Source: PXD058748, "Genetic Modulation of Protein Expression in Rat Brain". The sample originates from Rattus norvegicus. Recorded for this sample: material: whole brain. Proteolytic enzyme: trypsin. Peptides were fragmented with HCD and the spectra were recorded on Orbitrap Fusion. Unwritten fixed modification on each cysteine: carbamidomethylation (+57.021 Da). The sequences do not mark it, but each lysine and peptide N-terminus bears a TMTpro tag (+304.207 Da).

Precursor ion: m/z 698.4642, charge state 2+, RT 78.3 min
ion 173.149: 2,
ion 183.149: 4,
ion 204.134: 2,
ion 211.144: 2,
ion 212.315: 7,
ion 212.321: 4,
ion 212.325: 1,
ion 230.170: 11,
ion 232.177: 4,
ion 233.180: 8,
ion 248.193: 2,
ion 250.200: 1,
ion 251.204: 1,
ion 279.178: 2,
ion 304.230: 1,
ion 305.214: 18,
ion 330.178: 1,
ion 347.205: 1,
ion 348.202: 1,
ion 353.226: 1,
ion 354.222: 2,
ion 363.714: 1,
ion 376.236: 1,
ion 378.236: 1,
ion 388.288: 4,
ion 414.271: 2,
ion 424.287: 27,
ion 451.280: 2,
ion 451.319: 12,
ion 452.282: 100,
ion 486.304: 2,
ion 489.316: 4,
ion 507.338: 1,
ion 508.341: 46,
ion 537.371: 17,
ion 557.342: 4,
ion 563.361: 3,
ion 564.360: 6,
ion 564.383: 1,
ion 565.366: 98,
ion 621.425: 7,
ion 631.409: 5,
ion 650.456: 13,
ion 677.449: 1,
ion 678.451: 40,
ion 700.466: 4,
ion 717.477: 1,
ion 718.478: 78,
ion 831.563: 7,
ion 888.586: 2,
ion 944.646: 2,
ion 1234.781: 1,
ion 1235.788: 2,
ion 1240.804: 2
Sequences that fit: {"FIIPGLK": "25%", "FLLPGLK": "25%", "FILPGIK": "25%", "FIIPLGK": "15%"}
Measured neutral mass: 1394.914 Da
Identified fragments, assuming the first: y1 (451.319); y3 (621.425); y4 (718.478); y5 (831.563); y6 (944.646); b1 (452.282); b2 (565.366); b3 (678.451); y4-H2O (700.466); a1 (424.287); a2 (537.371); a3 (650.456); int(IP-CO) (183.149); int(IP) (211.144); whole tag (305.214)